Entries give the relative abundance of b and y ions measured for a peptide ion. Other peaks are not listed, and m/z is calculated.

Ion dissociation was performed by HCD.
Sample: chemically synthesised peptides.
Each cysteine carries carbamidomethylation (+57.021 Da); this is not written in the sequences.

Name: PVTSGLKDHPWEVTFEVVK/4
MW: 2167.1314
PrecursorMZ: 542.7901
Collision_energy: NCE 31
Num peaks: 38
147.11 67 y1
173.13 20 y3++
197.13 81 b2
246.18 40 y2
298.18 22 b3
311.18 6 y5++
312.50 3 b9+++
345.25 22 y3
361.71 12 y6++
406.88 41 b11+++
442.23 14 b5
449.89 96 b12+++
468.25 90 b9++
474.29 38 y4
482.92 22 b13+++
516.60 11 b14+++
516.78 8 b10++
555.31 9 b6
609.82 27 b11++
617.33 98 y10++
621.36 70 y5
624.33 13 y16+++
658.01 25 y17+++
674.34 75 b12++
685.86 6 y11++
691.03 30 y18+++
722.41 100 y6
723.87 23 b13++
774.40 18 b14++
798.44 6 b8
807.42 8 y13++
821.48 41 y7
847.93 8 b15++
892.47 8 y15++
912.45 15 b16++
935.49 12 b9
950.52 49 y8
1136.60 10 y9

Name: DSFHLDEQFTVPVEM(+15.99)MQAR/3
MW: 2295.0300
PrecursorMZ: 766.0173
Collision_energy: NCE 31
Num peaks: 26
175.12 14 y1
203.07 2 b2
246.16 3 y2
358.16 3 b6++
374.21 3 y3
422.68 5 b7++
486.71 8 b8++
487.19 17 b4
489.23 49 y8++
538.77 2 y9++
560.24 4 b9++
589.29 2 y10++
600.28 15 b5
610.76 7 b10++
652.29 12 y5
715.30 17 b6
781.33 32 y6
844.35 25 b7
880.40 13 y7
972.41 42 b8
977.45 100 y8
1076.52 7 y9
1119.47 17 b9
1177.57 6 y10
1220.52 9 b10
1319.59 4 b11

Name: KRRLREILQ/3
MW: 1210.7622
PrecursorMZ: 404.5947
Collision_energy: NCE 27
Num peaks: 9
147.08 100 y1
221.16 3 b3++
260.16 10 y2
355.75 21 b5++
420.27 18 b6++
464.29 4 y7++
476.81 19 b7++
533.35 80 b8++
771.47 3 y6

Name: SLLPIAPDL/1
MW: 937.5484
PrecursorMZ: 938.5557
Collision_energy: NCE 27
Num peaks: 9
201.12 5 b2
314.21 10 b3
344.18 45 y3
411.26 13 b4
415.22 35 y4
524.34 16 b5
595.38 69 b6
625.36 100 y6
738.44 13 y7

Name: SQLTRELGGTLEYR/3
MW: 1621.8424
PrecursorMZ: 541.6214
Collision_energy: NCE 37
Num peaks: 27
175.12 20 y1
216.10 47 b2
290.66 2 y4++
293.67 1 b5++
329.18 3 b3
338.18 60 y2
341.18 1 y5++
358.19 1 b6++
414.73 1 b7++
430.23 1 b4
467.22 22 y3
522.28 1 b10++
580.31 18 y4
586.33 4 b5
597.32 7 y10++
647.84 38 y11++
681.36 6 y5
704.38 100 y12++
715.37 12 b6
738.38 10 y6
768.41 2 y13++
795.40 32 y7
828.46 5 b7
885.48 2 b8
908.48 7 y8
942.50 3 b9
1037.53 6 y9

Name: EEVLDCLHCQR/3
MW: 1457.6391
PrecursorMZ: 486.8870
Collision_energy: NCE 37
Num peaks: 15
175.12 37 y1
259.09 12 b2
300.64 35 y4++
303.18 15 y2
357.18 10 y5++
437.19 30 y6++
463.21 71 y3
494.71 47 y7++
551.25 21 y8++
600.27 100 y4
600.78 2 y9++
713.35 38 y5
873.38 24 y6
988.41 30 y7
1101.49 4 y8

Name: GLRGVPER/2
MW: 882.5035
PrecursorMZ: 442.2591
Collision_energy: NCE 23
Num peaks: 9
171.11 6 b2
175.12 80 y1
290.68 4 b6++
327.21 12 b3
401.21 16 y3
413.75 5 y7++
483.30 25 b5
557.30 25 y5
709.40 100 b7

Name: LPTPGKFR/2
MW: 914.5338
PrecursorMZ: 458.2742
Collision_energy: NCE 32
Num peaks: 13
175.12 5 y1
211.14 13 b2
254.16 1 y4++
302.68 35 y5++
312.19 6 b3
322.19 2 y2
353.21 10 y6++
401.73 14 y7++
450.28 3 y3
507.30 10 y4
604.36 100 y5
705.40 29 y6
802.46 20 y7

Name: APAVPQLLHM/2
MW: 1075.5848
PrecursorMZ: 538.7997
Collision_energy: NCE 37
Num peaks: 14
150.06 2 y1
169.10 100 b2
240.13 92 b3
287.12 68 y2
339.20 64 b4
369.70 10 y6++
400.20 19 y3
503.28 3 y9++
513.29 14 y4
641.34 4 y5
738.40 93 y6
837.47 9 y7
908.50 10 y8
1005.55 1 y9